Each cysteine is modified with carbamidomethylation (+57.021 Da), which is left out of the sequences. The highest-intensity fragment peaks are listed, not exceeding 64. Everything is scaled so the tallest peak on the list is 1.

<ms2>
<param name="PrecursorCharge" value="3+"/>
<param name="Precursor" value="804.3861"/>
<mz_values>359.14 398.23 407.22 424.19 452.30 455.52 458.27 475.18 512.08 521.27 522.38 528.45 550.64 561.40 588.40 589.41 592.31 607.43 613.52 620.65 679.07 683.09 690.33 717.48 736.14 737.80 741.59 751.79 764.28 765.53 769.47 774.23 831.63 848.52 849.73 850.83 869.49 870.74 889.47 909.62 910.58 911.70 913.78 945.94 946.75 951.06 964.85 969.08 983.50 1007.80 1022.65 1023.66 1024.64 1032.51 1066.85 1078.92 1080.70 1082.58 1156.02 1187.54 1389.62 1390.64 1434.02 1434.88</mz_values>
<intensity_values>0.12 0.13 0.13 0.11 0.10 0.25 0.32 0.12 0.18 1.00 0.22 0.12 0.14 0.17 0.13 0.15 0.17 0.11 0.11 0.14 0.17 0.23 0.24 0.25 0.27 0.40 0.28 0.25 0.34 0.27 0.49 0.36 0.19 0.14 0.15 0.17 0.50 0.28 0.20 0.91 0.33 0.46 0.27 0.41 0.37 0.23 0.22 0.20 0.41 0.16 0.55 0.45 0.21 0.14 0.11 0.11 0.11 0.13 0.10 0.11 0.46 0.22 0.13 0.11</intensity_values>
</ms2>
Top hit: [+26.0157]-FGQVPAGLIIPDPATNDSAPM[+15.9949]EE (confidence 0.40) or another sequence or form (confidence 0.60)
Interpreted peaks: 424.19 y3, 521.27 y4, 592.31 y5, 1389.62 y13, 359.14 b3, 458.27 b4, 909.62 b9, 1022.65 b10, 945.94 b19(2+), 522.38 y4 13C, 1023.66 b10 13C, 1390.64 y13 13C

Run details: Sampled organism(s): Arabidopsis thaliana. Protease used: trypsin. The data come from LTQ Orbitrap Velos. Fragments were measured at unit resolution, so match them within 0.5 m/z.